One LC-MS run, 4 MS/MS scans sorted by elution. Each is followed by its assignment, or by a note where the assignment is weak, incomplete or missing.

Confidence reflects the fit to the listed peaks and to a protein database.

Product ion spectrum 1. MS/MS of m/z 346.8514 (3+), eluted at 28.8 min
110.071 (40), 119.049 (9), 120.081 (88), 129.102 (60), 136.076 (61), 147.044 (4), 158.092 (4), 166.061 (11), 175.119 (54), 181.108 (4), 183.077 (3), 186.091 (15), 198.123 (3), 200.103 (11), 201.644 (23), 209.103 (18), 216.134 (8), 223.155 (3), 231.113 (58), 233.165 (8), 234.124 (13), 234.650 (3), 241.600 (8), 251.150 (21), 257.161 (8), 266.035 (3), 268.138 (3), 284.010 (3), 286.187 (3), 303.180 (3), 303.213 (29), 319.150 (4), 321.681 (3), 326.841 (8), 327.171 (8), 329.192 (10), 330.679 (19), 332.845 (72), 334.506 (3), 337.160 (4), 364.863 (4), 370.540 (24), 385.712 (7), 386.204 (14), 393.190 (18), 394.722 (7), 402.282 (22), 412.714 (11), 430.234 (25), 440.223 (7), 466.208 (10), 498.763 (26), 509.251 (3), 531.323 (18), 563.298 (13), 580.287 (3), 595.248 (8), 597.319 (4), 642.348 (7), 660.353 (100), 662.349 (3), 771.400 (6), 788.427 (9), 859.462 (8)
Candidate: [+42.0106]-HAQEEVKR
Confidence in the match: fairly confident, 90%
Other candidates: none
Mods: acetylation on the N-terminus | Chemical formula: C43H71N15O15 | Mass error: +6.7 ppm | Intensity explained: 25% | Protein: 26S proteasome regulatory subunit 6B (PSMC4, P43686) | Species: Homo sapiens | Measured neutral mass: 1037.532 Da | Residues whose order the peaks leave open: Q3-E4
Explained peaks: y1 +R 175.12 | y2 +K 303.21 | y3 +V 402.28 | y3^2+ 201.64 | y4 +E 531.32 | y6 +QE 788.43 | y7 +A 859.46 | y7^2+ 430.23 | y1-NH3 158.09 | y2-NH3 286.19 | y4-H2O^2+ 257.16 | y5-H2O^2+ 321.68 | y6-NH3 771.40 | y6-H2O^2+ 385.71 | y6-NH3^2+ 386.20 | Imm-H 110.07

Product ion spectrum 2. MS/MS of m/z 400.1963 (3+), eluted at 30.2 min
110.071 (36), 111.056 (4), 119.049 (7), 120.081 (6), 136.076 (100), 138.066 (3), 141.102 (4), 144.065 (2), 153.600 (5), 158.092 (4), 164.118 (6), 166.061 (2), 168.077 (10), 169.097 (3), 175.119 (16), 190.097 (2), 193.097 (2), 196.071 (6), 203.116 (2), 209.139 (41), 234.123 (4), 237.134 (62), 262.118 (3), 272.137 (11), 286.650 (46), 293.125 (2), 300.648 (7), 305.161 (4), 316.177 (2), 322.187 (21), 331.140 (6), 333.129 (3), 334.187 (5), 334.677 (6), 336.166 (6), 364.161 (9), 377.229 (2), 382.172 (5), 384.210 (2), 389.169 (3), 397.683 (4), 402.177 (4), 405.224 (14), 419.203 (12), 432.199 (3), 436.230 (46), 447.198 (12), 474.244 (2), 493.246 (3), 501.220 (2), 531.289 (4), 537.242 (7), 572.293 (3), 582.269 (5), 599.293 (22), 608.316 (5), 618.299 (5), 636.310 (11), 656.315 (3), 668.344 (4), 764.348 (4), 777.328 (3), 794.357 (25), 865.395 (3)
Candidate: YQIQETNFR
Confidence in the match: leaning, 70%
Other candidates: none
Measured neutral mass: 1197.567 Da
Explained peaks: y1 +R 175.12 | y2 +F 322.19 | y3 +N 436.23 | y1-NH3 158.09 | y2-NH3 305.16 | y3-NH3 419.20 | Imm-F 120.08 | Imm-Y 136.08

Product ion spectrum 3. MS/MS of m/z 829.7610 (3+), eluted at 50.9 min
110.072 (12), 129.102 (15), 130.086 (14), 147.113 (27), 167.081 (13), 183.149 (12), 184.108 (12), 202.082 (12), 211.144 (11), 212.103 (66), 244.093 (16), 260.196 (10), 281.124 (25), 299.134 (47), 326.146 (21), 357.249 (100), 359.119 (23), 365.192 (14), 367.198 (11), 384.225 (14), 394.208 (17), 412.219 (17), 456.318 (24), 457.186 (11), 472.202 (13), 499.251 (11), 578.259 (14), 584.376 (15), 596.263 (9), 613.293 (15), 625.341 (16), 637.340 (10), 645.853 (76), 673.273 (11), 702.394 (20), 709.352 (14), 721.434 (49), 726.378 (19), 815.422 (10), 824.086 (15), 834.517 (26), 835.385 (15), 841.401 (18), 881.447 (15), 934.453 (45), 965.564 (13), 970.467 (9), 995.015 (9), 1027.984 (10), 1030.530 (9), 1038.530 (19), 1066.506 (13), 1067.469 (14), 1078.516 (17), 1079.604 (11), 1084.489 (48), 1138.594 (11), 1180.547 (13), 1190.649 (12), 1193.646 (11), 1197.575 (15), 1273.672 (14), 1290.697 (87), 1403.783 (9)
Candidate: PNSLSNLDQDLPNNMIHQVPIK
Confidence in the match: confident, 99%
Other candidates: none
Mods: none | Chemical formula: C107H175N31O35S | Mass error: +1.0 ppm | Intensity explained: 85% | Protein: UDP-glucose:glycoprotein glucosyltransferase 1 (UGGT1, Q9NYU2) | Species: Homo sapiens | Measured neutral mass: 2486.261 Da | Residues whose order the peaks leave open: P1-N2, Q9-D10
Explained peaks: y1 +K 147.11 | y2 +I 260.20 | y3 +P 357.25 | y4 +V 456.32 | y5 +Q 584.38 | y6 +H 721.43 | y7 +I 834.52 | y8 +M 965.56 | y9 +N 1079.60 | y10 +N 1193.65 | y11 +P 1290.70 | y11^2+ 645.85 | y12 +L 1403.78 | y12^2+ 702.39 | y15^2+ +DQD 881.45 | y17^2+ +NL 995.02 | y18^2+ +S 1038.53 | y20^2+ +SL 1138.59 | b2 +PN 212.10 | b3 +S 299.13 | b4 +L 412.22 | b5 +S 499.25 | b6 +N 613.29 | b7 +L 726.38 | b8 +D 841.40 | b10 +QD 1084.49 | b11 +L 1197.58 | y1-H2O 129.10 | y1-NH3 130.09 | y11-NH3 1273.67 | y11-NH3^2+ 637.34 | y14-NH3^2+ 815.42 | b3-H2O 281.12 | b4-H2O 394.21 | b6-NH3 596.26 | b7-NH3 709.35 | b10-NH3 1067.47 | b11-NH3 1180.55 | a2 184.11 | a4 384.23 | precursor-NH3^3+ 824.09 | LP-CO internal 183.15 | NS internal 202.08 | LP internal 211.14 | DQ internal 244.09 | PNN internal 326.15 | DQD internal 359.12 | HQV internal 365.19 | PNNM internal 457.19 | LDQD internal 472.20 | Imm-H 110.07

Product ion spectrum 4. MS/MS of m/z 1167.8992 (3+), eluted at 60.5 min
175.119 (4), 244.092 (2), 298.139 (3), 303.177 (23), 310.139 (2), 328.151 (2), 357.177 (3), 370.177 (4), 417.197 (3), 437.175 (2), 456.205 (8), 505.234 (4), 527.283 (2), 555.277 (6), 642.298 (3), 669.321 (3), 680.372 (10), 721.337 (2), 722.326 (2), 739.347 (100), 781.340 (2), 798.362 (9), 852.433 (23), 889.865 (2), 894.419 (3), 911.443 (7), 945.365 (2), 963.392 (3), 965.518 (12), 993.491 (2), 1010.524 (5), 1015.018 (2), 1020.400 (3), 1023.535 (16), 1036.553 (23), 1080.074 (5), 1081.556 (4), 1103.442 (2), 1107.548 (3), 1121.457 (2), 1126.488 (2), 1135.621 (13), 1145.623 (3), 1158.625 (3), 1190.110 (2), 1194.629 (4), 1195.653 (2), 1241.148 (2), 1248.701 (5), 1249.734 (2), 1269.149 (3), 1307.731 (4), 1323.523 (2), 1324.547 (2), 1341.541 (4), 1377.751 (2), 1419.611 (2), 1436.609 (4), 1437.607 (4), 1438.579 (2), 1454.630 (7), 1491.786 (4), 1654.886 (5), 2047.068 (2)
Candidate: SITC[+57.0215]LTC[+57.0215]QGTGYIPTEQVNELVALIPHSDQR picked at isotope +1
Confidence in the match: tentative, 45%
Other candidates: SITC[+57.0215]LTC[+57.0215]Q[+0.9840]GTGYIPTEQVNELVALIPHSDQR - tentative, 45%
Protein: Transmembrane protein 106C (TMEM106C, Q9BVX2) | Species: Homo sapiens | Measured neutral mass: 3500.676 Da (M+1 peak)
Explained peaks, assuming the first: y1 +R 175.12 | y2 +Q 303.18 | y4 +SD 505.23 | y5 +H 642.30 | y6 +P 739.35 | y6^2+ 370.18 | y7 +I 852.43 | y8 +L 965.52 | y9 +A 1036.55 | y10 +V 1135.62 | y11 +L 1248.70 | y12 +E 1377.75 | y13 +N 1491.79 | y18^2+ 1023.54 | y19^2+ +I 1080.07 | y21^2+ +GY 1190.11 | y23^2+ +GT 1269.15 | y6-H2O 721.34 | y6-NH3 722.33 | y12-H2O^2+ 680.37 | y18-NH3^2+ 1015.02 | b12-H2O 1324.55 | NE internal 244.09 | PTE-H2O internal 310.14 | PTE internal 328.15 | EQV internal 357.18 | PHSD internal 437.18 | PTEQ internal 456.21 | PTEQV internal 555.28 | PTEQVN internal 669.32

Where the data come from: Sample: Homo sapiens. How were the ions fragmented? By HCD.